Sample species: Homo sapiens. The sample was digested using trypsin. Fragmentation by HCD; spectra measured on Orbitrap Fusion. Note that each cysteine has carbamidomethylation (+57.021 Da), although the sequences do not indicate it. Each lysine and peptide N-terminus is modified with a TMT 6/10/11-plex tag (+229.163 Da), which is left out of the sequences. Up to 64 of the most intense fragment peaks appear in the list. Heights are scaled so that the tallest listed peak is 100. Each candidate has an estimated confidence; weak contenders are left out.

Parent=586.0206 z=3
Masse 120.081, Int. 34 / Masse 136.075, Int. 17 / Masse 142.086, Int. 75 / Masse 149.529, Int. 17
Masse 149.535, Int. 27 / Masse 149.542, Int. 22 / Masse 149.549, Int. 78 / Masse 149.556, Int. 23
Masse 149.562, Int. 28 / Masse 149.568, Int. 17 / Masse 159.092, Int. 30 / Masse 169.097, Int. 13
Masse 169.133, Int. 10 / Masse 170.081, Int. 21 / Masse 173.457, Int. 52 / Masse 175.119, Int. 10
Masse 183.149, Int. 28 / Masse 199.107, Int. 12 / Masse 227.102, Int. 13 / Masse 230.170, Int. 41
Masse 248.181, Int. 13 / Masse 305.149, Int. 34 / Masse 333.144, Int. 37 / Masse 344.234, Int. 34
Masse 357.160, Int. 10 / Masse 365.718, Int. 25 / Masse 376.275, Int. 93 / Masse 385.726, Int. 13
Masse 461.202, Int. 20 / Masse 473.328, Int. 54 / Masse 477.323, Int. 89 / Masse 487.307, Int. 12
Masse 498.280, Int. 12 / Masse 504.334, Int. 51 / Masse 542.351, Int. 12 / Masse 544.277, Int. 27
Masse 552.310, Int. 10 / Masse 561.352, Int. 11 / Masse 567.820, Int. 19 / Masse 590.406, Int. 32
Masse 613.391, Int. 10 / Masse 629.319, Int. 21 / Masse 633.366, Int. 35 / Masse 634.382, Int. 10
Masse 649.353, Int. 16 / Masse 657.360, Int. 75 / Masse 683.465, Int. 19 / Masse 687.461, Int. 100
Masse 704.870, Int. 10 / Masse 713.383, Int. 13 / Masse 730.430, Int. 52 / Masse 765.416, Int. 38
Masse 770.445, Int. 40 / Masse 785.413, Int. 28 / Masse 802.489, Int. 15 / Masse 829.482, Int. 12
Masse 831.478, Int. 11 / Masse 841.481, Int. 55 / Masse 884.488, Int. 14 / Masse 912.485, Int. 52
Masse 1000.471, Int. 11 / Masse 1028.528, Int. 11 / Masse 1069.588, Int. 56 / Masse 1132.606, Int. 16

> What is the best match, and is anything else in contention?
1. PGCIIALDPITK, 0.99

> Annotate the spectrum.
mz,ion
230.170,cleaved tag
344.234,y4 2+
376.275,y1
477.323,y2
544.277,b3
590.406,y3
657.360,b4
687.461,y4
770.445,b5
802.489,y5
841.481,b6
1069.588,b8